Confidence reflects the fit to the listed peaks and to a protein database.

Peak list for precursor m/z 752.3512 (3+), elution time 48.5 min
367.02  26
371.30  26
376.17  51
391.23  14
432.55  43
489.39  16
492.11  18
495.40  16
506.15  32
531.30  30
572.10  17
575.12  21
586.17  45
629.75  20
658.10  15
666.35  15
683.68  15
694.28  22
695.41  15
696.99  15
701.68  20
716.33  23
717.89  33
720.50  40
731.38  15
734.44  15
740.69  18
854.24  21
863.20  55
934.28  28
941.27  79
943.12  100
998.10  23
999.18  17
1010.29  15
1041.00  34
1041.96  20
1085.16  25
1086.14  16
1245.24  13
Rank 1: [+229.1629]-HQPSALFC[+57.0215]SGSC[+57.0215]YC[+57.0215]PVR
Assignment confidence: 99%
Other possibilities: n/a
Chemical formula: C93[13C]4H148N27[15N]O28S3 | Calculated mass: 2254.0285 Da | Precursor mass error: +1.5 ppm | Backbone bonds with an ion: 12 of 16 | Taxon: Homo sapiens | Precursor neutral mass: 2254.032 Da
Fragment assignments:
367.02  26 (b1)
371.30  26 (y3)
376.17  51 (b5²⁺)
391.23  14 (?)
432.55  43 (b6²⁺)
489.39  16 (?)
492.11  18 (?)
495.40  16 (?)
506.15  32 (b7²⁺)
531.30  30 (y4)
572.10  17 (?)
575.12  21 (b3-NH3)
586.17  45 (b8²⁺)
629.75  20 (b9²⁺)
658.10  15 (b10²⁺)
666.35  15 (?)
683.68  15 (?)
694.28  22 (y5)
695.41  15 (?)
696.99  15 (y11²⁺)
701.68  20 (b11²⁺)
716.33  23 (?)
717.89  33 (?)
720.50  40 (?)
731.38  15 (?)
734.44  15 (?)
740.69  18 (?)
854.24  21 (y6)
863.20  55 (b13²⁺ or b6)
934.28  28 (b14-NH3²⁺ or b14-H2O²⁺)
941.27  79 (y7)
943.12  100 (b14²⁺)
998.10  23 (?)
999.18  17 (?)
1010.29  15 (b7)
1041.00  34 (b16²⁺)
1041.96  20 (?)
1085.16  25 (y9)
1086.14  16 (y9 isotope)
1245.24  13 (y10)

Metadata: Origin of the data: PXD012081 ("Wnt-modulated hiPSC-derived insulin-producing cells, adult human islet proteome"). The analysed material came from Homo sapiens. Experimental condition: run type: fraction series; material: hiPSC-derived pancreatic endocrine cells and adult pancreatic islets (mixed in TMT pool); extract: basic pH reversed-phase peptide fraction. Digest: trypsin. The instrument was Orbitrap Fusion, and the fragmentation method was CID. Low-resolution MS/MS; allow 0.5 m/z on fragment masses.